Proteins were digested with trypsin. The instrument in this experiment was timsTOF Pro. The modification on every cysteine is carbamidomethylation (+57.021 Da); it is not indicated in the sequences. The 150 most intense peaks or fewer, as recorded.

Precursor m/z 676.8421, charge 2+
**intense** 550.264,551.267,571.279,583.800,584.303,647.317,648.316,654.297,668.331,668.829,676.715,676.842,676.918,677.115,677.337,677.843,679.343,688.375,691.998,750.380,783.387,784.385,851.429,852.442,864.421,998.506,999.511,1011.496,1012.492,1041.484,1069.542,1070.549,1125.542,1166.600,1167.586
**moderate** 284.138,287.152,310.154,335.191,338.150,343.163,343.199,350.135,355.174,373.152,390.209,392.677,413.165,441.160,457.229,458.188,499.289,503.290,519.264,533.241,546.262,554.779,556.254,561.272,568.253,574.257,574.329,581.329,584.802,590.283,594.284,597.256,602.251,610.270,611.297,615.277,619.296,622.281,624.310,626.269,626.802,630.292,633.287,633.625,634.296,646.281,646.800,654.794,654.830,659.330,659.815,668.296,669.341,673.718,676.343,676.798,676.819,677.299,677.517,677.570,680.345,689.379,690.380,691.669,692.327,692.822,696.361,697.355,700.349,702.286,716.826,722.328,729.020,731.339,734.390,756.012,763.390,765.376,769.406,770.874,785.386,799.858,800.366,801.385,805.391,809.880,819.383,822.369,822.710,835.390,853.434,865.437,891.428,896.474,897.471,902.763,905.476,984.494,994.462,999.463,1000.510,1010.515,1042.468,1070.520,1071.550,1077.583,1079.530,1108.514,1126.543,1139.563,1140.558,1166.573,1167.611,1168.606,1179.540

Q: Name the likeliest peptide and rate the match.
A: WPAFYNALSQR
How sure: very high, 99%

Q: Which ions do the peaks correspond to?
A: 284.138 (b2), 355.174 (b3), 390.209 (y3), 503.290 (y4), 574.329 (y5), 583.800 (y10++), 584.303 (y10++ isotope), 584.802 (y10++ 2nd isotope), 668.331 (p-NH3++), 668.829 (p-NH3++ isotope), 676.842 (p++), 688.375 (y6), 689.379 (y6 isotope), 690.380 (y6 2nd isotope), 851.429 (y7), 998.506 (y8), 999.511 (y8 isotope), 1000.510 (y8 2nd isotope), 1069.542 (y9), 1070.549 (y9 isotope), 1071.550 (y9 2nd isotope), 1166.600 (y10), 1167.611 (y10 isotope), 1168.606 (y10 2nd isotope)

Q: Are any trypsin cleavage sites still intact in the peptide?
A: No missed cleavages.

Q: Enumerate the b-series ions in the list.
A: b2 and b3.